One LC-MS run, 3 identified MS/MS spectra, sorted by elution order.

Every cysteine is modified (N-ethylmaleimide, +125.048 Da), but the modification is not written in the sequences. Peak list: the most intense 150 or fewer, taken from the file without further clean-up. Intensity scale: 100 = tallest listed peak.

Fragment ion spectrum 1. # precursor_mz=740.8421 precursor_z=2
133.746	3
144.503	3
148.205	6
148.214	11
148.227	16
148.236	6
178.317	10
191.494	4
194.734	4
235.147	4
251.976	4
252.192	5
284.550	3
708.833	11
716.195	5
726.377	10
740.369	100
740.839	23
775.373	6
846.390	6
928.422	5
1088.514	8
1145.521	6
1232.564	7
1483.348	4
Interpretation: FTSGGGGAANGQDSVR (confidence 90%)
Mods: none | Error: -0.4 ppm | Observed mass: 1479.670 Da
Assignments: 775.37 y7 | 1088.51 y12 | 1145.52 y13 | 1232.56 y14 | 740.84 parent++

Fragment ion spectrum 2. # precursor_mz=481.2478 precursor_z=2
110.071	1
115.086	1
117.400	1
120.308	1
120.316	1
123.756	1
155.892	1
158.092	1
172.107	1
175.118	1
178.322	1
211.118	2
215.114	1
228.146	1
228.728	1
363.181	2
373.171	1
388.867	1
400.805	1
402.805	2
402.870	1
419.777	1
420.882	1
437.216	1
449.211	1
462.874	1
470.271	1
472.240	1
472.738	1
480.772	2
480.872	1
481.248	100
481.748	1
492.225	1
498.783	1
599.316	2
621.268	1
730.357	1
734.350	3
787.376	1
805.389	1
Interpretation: ARLEEMGR (confidence 98%)
Mods: none | Error: -0.1 ppm | Observed mass: 960.481 Da
Assignments: 175.12 y1 | 363.18 y3 | 492.23 y4 | 621.27 y5 | 734.35 y6 | 228.15 b2 | 470.27 b4 | 599.32 b5 | 730.36 b6 | 787.38 b7 | 158.09 y1-NH3 | 215.11 y2-NH3 | 437.22 y7-NH3++ | 211.12 b2-NH3 | 472.24 parent-H2O++ | 472.74 parent-NH3++ | 481.25 parent++ | 481.75 parent++ isotope

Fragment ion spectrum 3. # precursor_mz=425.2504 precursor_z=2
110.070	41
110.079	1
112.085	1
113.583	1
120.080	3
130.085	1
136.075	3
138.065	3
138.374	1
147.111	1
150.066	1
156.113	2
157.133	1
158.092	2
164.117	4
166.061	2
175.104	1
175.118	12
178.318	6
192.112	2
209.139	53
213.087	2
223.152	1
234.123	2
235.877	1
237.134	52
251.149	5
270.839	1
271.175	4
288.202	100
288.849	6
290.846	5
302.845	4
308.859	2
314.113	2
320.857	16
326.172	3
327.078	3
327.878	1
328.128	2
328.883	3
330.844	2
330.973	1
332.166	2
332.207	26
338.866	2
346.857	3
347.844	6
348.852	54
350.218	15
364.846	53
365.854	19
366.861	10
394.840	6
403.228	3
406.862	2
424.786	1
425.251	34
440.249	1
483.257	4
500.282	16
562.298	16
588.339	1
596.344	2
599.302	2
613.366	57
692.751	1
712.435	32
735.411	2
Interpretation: HVLPDLR (confidence 95%)
Mods: none | Error: -0.7 ppm | Observed mass: 848.486 Da
Assignments: 175.12 y1 | 288.20 y2 | 403.23 y3 | 500.28 y4 | 613.37 y5 | 712.44 y6 | 237.13 b2 | 350.22 b3 | 562.30 b5 | 158.09 y1-NH3 | 271.18 y2-NH3 | 483.26 y4-NH3 | 596.34 y5-NH3 | 332.21 b3-H2O | 209.14 a2 | 425.25 parent++ | 213.09 int(PD) | 326.17 int(LPD) | 110.07 Imm-H | 112.09 Imm-R-NH3

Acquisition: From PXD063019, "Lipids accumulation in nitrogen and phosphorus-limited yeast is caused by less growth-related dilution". The study's record names Yarrowia lipolytica and Rhodotorula toruloides. Recorded for this sample: strain: IFO0880; material: cells; method: label-free data-dependent acquisition, Orbitrap Fusion Lumos. Protein cleavage by trypsin. The spectra were recorded with HCD fragmentation.